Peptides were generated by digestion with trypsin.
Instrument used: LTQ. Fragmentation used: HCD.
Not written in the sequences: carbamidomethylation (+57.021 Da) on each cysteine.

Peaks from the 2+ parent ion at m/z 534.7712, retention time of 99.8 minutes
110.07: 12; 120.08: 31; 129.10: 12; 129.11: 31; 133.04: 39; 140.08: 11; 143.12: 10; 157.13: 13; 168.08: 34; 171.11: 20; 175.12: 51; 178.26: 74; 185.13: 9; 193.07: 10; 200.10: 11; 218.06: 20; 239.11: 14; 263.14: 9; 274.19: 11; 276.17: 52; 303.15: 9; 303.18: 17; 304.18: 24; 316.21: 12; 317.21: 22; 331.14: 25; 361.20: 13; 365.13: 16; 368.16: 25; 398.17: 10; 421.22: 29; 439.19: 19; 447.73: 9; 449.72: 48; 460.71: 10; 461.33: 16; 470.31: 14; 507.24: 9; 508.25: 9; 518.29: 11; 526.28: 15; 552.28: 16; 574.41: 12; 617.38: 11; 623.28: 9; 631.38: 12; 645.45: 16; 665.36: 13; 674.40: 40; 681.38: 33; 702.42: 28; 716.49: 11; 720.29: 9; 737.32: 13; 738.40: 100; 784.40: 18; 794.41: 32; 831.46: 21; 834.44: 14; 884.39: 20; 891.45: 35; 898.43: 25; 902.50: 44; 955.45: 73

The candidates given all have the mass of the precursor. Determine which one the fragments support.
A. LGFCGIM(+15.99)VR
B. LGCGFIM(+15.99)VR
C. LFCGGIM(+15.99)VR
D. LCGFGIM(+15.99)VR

Which one? B, LGCGFIM(+15.99)VR. Matched fragment ions of the b and y series: 7 for A, 10 for B, 4 for C and 6 for D.

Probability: 0.99
Marked peaks: 120.08: imm F; 133.04: imm C(cam); 143.12: a2; 171.11: b2; 175.12: y1; 274.19: y2; 303.15: a3; 331.14: b3; 365.13: int. CGF; 421.22: y3; 449.72: y7(2+); 470.31: y4-64; 617.38: y5-64; 674.40: y6-64; 681.38: y5; 738.40: y6; 834.44: y7-64; 891.45: y8-64; 898.43: y7; 955.45: y8